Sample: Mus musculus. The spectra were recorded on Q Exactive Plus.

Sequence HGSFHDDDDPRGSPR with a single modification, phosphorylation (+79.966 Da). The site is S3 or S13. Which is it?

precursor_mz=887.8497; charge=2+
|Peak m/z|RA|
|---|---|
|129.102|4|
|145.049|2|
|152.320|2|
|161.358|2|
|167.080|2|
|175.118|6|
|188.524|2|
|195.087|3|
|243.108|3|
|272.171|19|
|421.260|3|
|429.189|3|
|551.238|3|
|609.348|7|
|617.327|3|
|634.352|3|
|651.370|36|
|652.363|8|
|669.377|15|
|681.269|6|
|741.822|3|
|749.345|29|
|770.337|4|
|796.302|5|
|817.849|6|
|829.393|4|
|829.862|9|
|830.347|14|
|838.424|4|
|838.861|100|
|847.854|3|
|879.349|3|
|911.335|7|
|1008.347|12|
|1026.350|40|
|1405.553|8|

Answer: S13 (HGSFHDDDDPRGS(ph)PR). The evidence from y6 at 749.345, b8 at 911.335 and b9 at 1026.350 fits S13 and not S3.

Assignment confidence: confident
Ion assignments:
* 175.12 = y1
* 195.09 = b2
* 272.17 = y2
* 429.19 = b4
* 651.37 = y6-H3PO4
* 652.36 = y6-H3PO4+i
* 681.27 = b6
* 741.82 = y13-H3PO4^2
* 749.35 = y6
* 770.34 = y14-H3PO4^2
* 796.30 = b7
* 838.86 = prec-H3PO4^2
* 911.34 = b8
* 1008.35 = b9-H2O
* 1026.35 = b9
* 1405.55 = b13-H3PO4